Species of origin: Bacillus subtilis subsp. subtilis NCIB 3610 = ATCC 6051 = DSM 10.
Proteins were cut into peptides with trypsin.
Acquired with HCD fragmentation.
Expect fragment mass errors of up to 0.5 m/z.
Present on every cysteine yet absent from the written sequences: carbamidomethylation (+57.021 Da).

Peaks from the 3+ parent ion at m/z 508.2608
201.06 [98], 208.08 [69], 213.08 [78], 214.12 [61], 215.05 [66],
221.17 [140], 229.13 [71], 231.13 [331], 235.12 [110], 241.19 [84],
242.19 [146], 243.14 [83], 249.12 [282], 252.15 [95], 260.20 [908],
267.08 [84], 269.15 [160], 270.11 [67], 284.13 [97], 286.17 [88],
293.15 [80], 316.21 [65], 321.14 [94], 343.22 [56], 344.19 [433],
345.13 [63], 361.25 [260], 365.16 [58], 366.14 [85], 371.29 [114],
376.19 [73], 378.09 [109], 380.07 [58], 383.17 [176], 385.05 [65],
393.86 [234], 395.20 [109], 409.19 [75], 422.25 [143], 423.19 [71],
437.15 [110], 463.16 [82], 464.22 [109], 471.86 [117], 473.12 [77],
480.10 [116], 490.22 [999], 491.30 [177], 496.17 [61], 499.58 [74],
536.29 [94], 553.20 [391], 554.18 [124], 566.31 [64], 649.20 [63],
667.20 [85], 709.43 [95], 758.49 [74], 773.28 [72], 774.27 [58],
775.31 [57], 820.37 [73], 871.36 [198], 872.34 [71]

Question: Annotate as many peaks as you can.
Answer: 269.15 is y2 +HI, 383.17 is y3 +N, 496.17 is y4 +I, 553.20 is y5 +G, 709.43 is y7 +GV, 437.15 is b4, 566.31 is b5 +E, 667.20 is b6 +T, 871.36 is b8 +FG, 365.16 is y3-H2O, 366.14 is y3-NH3, 536.29 is y5-NH3, 649.20 is b6-H2O, 554.18 is y5+i, 872.34 is b8+i

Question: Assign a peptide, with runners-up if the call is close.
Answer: GLEHETFGVGINHI
Estimated probability: 99%
Competing matches: nothing close